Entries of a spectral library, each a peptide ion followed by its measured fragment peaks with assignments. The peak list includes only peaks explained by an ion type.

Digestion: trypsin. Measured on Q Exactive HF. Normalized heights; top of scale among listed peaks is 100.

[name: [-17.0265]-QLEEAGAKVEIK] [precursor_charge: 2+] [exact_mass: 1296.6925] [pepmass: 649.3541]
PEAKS
[197.13,37] "a2",
[225.12,71] "b2",
[260.20,100] "y2",
[354.17,43] "b3",
[483.21,40] "b4",
[488.31,26] "y4",
[554.24,27] "b5",
[611.27,31] "b6",
[744.46,97] "y7",
[815.49,45] "y8"
Match confidence: 99%

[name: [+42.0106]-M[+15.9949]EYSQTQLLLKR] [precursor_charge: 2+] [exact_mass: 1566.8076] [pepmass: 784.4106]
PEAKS
[175.12,50] "y1",
[190.05,100] "b1",
[255.10,11] "b2-64",
[303.21,13] "y2",
[319.10,69] "b2",
[416.30,28] "y3",
[529.38,29] "y4",
[642.47,14] "y5",
[770.53,15] "y6",
[871.58,44] "y7",
[999.63,38] "y8",
[1069.64,13] "y9-17",
[1086.66,77] "y9",
[1378.76,38] "y11"
Match confidence: 99%

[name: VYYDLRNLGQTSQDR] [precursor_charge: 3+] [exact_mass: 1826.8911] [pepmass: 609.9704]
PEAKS
[158.09,1] "y1-17",
[175.12,25] "y1",
[235.14,71] "a2",
[263.14,15] "b2",
[273.12,2] "y2-17",
[279.10,2] "internal YD",
[290.15,1] "y2",
[299.14,5] "internal YY-28",
[327.13,1] "internal YY",
[358.67,1] "y6-18^2",
[401.18,3] "y3-17",
[418.20,3] "y3",
[442.16,1] "internal YYD",
[497.32,2] "internal LRNL",
[505.23,9] "y4",
[548.28,3] "internal YDLR",
[579.28,2] "y10-17^2",
[587.80,4] "y10^2",
[606.28,15] "y5",
[635.33,5] "y11-18^2",
[635.83,7] "y11-17^2",
[644.34,100] "y11^2",
[693.34,3] "y12-17^2",
[693.84,3] "y12-17^2 isotope",
[701.85,21] "y12^2",
[734.34,6] "y6",
[774.38,6] "y13-18^2",
[774.88,9] "y13-17^2",
[783.38,68] "y13^2",
[791.36,16] "y7",
[855.91,1] "y14-18^2",
[856.41,4] "y14-17^2",
[864.91,32] "y14^2",
[904.45,5] "y8",
[924.45,4] "b7",
[1001.45,1] "y9-17",
[1094.56,1] "b9"
Match confidence: 99%